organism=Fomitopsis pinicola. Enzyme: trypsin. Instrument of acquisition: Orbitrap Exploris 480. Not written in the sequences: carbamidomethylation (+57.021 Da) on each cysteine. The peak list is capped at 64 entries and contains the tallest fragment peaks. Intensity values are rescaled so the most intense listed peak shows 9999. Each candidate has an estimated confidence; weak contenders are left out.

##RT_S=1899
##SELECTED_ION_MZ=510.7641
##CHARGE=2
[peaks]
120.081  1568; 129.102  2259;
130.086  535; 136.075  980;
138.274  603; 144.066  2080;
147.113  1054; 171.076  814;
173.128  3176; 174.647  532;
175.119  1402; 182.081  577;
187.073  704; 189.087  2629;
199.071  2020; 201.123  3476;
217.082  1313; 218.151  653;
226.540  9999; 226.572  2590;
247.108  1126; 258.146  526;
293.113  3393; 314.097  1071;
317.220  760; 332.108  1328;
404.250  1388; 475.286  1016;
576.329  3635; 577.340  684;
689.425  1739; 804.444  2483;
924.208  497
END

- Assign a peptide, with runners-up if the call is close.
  {"DTDITASGLK": "99%"}

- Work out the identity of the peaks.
  y1-H2O 129.102; y1-NH3 130.086; y1 147.113; a2 189.087; b2-H2O 199.071; b2 217.082; internal SGL 258.146; b3-H2O 314.097; y3 317.220; b3 332.108; y4 404.250; y5 475.286; y6 576.329; y7 689.425; y8 804.444

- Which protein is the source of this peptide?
  2-isopropylmalate synthase (FOMPIDRAFT_1025911, S8F006, Fomitopsis schrenkii), residues 772 to 781.

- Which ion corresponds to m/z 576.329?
  It is y6 at m/z 576.329: the last 6 residues (TASGLK), charge 1+.